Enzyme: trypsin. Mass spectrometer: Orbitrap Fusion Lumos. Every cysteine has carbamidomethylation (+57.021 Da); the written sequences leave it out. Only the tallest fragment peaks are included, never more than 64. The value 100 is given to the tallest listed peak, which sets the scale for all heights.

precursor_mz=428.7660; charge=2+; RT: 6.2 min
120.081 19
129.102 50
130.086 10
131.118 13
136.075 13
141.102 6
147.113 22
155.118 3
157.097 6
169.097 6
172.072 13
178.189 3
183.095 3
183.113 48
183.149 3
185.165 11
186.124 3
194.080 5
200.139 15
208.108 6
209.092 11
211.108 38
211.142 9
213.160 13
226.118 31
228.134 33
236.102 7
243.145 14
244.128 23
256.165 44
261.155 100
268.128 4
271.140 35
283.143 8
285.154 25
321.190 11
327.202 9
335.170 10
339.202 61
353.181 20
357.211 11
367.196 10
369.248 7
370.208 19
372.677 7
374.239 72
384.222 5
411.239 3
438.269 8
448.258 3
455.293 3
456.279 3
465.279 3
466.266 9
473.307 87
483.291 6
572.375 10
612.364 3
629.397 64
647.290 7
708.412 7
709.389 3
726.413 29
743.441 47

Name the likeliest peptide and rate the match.
* LNGVVLNK | confident

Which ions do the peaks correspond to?
129.102 is y1-H2O, 130.086 is y1-NH3, 147.113 is y1, 157.097 is internal GV, 172.072 is internal NG, 185.165 is internal VL-CO, 200.139 is a2, 211.108 is b2-NH3, 213.160 is internal VL, 228.134 is b2, 243.145 is y2-H2O, 244.128 is y2-NH3, 256.165 is internal GVV, 261.155 is y2, 268.128 is b3-NH3, 271.140 is internal NGV, 285.154 is b3, 327.202 is internal VLN, 357.211 is y3-NH3, 367.196 is b4-NH3, 369.248 is internal GVVL, 370.208 is internal NGVV, 374.239 is y3, 384.222 is b4, 455.293 is y4-H2O, 456.279 is y4-NH3, 465.279 is b5-H2O, 466.266 is b5-NH3, 473.307 is y4, 483.291 is b5, 572.375 is y5, 629.397 is y6, 726.413 is y7-NH3, 743.441 is y7